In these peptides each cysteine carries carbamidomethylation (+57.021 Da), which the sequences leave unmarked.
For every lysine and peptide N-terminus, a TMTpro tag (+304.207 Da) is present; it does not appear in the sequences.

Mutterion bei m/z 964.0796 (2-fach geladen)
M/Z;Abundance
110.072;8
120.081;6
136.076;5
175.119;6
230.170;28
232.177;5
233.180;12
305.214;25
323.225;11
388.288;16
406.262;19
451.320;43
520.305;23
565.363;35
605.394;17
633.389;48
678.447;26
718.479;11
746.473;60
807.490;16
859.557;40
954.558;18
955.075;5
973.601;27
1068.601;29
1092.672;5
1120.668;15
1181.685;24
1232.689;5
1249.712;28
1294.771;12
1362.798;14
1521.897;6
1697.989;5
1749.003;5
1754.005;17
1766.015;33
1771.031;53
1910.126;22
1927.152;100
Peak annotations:
451.320  y1 +K
565.363  y2 +N
678.447  y3 +I
807.490  y4 +E
954.558  y5 +F
1068.601  y6 +N
1181.685  y7 +L
1294.771  y8 +L
1521.897  y10 +NL
406.262  b1 +T
520.305  b2 +N
633.389  b3 +L
746.473  b4 +L
859.557  b5 +L
973.601  b6 +N
1120.668  b7 +F
1249.712  b8 +E
1362.798  b9 +I
1232.689  b8-17
605.394  a3
718.479  a4
1092.672  a7
955.075  precursor-18^2
1927.152  precursor
120.081  imm F
305.214  tag ion
Peptide candidates:
* TNLLLNFEINK: 99%
Modified residues: only the fixed ones
Formula: C76[13C]14H149N17[15N]4O24
Calculated monoisotopic mass: 1926.1435 Da
Share of listed intensity explained: 74%
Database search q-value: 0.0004
Protein: Vacuolar protein sorting-associated protein 13C (VPS13C, A0A9F5N3C1)
Residues: 915-925
Species: Python bivittatus

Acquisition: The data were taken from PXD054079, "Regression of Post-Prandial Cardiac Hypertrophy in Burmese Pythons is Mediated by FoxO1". Sample organism: Python bivittatus. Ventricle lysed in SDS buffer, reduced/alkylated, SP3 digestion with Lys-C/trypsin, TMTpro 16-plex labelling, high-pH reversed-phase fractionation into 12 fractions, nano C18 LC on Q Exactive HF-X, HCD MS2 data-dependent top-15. Sample conditions: material: heart ventricle tissue; mixed: pooled feeding timepoints (TMT multiplex). The peptides come from proteins digested with trypsin. Analysis was carried out on Q Exactive HF-X. Fragment peaks have been charge-reduced to 1+ wherever their charge could be determined.